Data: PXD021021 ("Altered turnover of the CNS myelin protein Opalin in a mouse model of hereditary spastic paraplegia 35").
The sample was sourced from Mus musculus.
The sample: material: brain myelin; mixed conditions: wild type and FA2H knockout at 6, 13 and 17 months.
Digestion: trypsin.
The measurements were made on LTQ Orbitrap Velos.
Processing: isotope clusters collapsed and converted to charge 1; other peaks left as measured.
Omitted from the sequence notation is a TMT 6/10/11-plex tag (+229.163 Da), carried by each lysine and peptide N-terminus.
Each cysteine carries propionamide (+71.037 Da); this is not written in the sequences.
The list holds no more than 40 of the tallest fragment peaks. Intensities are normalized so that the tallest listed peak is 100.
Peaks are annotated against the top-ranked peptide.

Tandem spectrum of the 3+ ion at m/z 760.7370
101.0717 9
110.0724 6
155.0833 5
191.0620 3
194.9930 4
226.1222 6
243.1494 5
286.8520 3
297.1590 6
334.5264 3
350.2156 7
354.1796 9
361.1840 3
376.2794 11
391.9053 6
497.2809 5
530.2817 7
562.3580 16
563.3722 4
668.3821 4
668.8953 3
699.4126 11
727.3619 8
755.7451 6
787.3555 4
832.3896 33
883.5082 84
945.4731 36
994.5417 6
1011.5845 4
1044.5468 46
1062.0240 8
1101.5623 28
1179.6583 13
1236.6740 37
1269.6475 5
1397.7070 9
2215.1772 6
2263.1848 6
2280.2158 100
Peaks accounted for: Imm-Q 101.07, Imm-H 110.07, internal-GP 155.08, internal-QP 226.12, internal-PAQ 297.16, y3++ 350.22, internal-GPAQ 354.18, y1 376.28, y6-H2O++ 497.28, b3 530.28, y2 562.36, y10++ 668.38, y3 699.41, b5 832.39, y5 883.51, b6 945.47, y6-NH3 994.54, y6 1011.58, b7 1044.55, b8 1101.56, y8 1179.66, y9 1236.67, b10 1269.65, b11 1397.71, prec 2280.22
Rank 1: GDQCQLVGPAQPSHWK
Posterior probability: 99%
Formula: C95[13C]8H160N26[15N]2O28S
Calculated mass: 2279.1887 Da
Error: +0.2 ppm
Intensity explained: 87%
Bond coverage: 10 of 15
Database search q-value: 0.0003
From protein: Plectin (Plec, Q9QXS1)
Protein positions: 970-985
Taxon: Mus musculus
Measured neutral mass: 2279.189 Da